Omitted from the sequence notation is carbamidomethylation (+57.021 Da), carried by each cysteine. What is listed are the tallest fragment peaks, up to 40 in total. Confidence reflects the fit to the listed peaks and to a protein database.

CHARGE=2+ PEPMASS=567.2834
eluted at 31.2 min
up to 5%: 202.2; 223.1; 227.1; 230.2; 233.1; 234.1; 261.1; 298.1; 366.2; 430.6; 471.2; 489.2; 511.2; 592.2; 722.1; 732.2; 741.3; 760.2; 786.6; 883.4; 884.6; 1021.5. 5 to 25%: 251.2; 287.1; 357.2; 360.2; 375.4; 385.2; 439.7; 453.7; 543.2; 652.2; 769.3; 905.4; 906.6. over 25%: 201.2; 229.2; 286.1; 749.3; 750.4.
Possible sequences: {"DIGVPYENAR": "very strong"}
Modified residues: none
Molecular formula: C49H76N14O17
Error: +0.8 ppm
Share of listed intensity explained: 76%
Backbone bonds with an ion: 6 of 9
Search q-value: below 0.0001
From protein: Sirohydrochlorin ferrochelatase (sirB, O34632)
Protein positions: 119-128
Stretches of unproven order: D1-I2, N8-R10
Ion assignments: 749.3 y6, 286.1 b3, 201.2 a2, 229.2 b2, 750.4 y6 iso1, 375.4 y6(2+), 905.4 y8, 453.7 y8(2+), 357.2 a4, 360.2 y3, 385.2 b4, 652.2 y5, 732.2 y6-17, 489.2 y4, 471.2 y4-18

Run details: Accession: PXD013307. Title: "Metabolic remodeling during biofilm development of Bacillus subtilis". This one is from Bacillus subtilis subsp. subtilis NCIB 3610 = ATCC 6051 = DSM 10. Conditions of this sample: strain: NCIB 3610; material: pellicle biofilm cells; time: 32 h. Proteins were subjected to digestion with trypsin. MS2 fragmentation method: HCD. MS2 resolution: low (0.5 m/z tolerance).